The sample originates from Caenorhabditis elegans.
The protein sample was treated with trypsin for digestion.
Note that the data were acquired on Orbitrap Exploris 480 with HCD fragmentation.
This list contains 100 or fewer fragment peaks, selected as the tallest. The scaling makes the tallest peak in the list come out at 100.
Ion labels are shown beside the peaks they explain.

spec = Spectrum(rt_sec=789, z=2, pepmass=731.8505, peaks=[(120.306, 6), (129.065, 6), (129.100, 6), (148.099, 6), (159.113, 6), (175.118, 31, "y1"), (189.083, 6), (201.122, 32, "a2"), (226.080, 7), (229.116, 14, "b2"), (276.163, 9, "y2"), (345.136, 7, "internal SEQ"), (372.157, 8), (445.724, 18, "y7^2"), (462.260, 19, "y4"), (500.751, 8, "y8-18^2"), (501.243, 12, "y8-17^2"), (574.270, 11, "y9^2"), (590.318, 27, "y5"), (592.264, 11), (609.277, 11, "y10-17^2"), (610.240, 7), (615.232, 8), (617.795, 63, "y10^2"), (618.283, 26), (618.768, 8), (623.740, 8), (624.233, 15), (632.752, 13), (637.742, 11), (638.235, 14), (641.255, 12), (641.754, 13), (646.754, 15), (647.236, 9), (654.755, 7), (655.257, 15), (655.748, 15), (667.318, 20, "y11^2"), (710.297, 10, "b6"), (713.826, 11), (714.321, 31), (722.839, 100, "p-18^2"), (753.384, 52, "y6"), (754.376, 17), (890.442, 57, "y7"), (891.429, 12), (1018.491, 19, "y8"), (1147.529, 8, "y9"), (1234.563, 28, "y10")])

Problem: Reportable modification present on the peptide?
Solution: Nope.

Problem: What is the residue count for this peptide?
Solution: Number of residues: 12.

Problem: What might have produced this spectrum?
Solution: EVSEQHYQSVTR
How sure: 99%
Not ruled out: nothing close

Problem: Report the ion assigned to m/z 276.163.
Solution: m/z 276.163 represents y2, namely the last 2 residues (TR), charge 1+.

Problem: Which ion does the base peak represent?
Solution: Peak m/z 722.839 -> p-18^2: the whole peptide after loss of water.

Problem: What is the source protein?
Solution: Intron-binding protein aquarius (emb-4, Q9U1Q7), residues 328 to 339.

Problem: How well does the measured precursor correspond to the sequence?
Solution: The deviation from the calculated m/z of 731.8497 is +1.1 ppm.